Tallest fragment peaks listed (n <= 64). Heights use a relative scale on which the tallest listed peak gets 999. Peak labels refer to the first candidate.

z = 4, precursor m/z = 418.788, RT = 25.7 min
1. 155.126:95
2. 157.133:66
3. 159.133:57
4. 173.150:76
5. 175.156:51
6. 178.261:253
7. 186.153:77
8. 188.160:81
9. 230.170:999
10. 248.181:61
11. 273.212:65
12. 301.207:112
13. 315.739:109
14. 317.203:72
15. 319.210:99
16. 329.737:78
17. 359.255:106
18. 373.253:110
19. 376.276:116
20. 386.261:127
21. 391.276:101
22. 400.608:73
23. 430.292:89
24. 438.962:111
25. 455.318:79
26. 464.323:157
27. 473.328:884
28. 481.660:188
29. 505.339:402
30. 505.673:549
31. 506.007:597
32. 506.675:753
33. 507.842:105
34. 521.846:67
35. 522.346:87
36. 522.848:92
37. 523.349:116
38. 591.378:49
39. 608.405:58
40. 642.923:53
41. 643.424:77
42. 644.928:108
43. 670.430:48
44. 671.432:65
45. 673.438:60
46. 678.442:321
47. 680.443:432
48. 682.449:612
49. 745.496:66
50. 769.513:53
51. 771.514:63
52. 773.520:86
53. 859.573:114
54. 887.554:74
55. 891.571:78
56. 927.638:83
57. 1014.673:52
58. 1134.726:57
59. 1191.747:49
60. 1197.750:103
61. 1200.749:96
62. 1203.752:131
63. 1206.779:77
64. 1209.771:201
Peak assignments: 230.17 whole tag, 473.33 y2, 464.32 y4^2+, 376.28 y1, 301.21 b1, 373.25 b3^2+, 507.84 y5^2+, 927.64 y4, 455.32 y2-18, 329.74 b2^2+, 400.61 b5^3+, 745.50 b3, 273.21 a1, 1014.67 y5
Candidate: [TMT6plex]-AK[TMT6plex]SPK[TMT6plex]PK[TMT6plex]
Confidence: 0.98
Close rivals: nothing close
Modifications: a TMT 6/10/11-plex tag on the N-terminus, a TMT 6/10/11-plex tag on K2, a TMT 6/10/11-plex tag on K5 and a TMT 6/10/11-plex tag on K7
Formula: C66[13C]16H142N14[15N]4O17
Monoisotopic mass: 1671.1219 Da
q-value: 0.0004

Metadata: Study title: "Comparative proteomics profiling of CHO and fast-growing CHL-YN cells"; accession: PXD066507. Taxon: Cricetulus griseus. Sample details: tmt channels: CHO-K1-IgG cells, CHL-YN-IgG cells, lung tissue (triplicates); fraction: 23. Digestion protease: trypsin. Fragmentation by HCD; spectra measured on Orbitrap Fusion Lumos.